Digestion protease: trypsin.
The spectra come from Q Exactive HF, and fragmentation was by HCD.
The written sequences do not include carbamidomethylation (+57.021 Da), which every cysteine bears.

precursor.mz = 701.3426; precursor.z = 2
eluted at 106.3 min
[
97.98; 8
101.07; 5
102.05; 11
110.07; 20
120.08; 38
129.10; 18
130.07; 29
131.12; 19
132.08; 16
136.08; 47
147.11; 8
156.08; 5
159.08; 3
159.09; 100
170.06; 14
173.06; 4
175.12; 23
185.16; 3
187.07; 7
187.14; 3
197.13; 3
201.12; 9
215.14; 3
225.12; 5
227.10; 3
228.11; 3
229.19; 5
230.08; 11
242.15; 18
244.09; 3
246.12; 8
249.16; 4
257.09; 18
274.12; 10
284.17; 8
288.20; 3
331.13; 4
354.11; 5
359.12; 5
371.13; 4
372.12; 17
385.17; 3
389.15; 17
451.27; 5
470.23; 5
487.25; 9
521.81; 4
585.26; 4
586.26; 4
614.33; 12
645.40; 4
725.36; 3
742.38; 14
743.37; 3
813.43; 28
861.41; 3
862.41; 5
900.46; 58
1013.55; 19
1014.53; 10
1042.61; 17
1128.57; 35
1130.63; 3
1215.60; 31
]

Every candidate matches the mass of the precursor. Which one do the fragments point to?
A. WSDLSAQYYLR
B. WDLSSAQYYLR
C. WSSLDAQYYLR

The answer is WSDLSAQYYLR, option A. Matched b and y ions: 12 for A, 8 for B and 9 for C.

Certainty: 99%
Matched peaks: 159.09 -> imm W; 900.46 -> y7; 136.08 -> imm Y; 1128.57 -> y9; 1215.60 -> y10; 813.43 -> y6; 175.12 -> y1; 1013.55 -> y8; 389.15 -> b3; 742.38 -> y5; 614.33 -> y4; 274.12 -> b2; 201.12 -> internal LS; 246.12 -> a2; 451.27 -> y3; 101.07 -> imm Q; 371.13 -> b3-H2O; 288.20 -> y2; 725.36 -> y5-NH3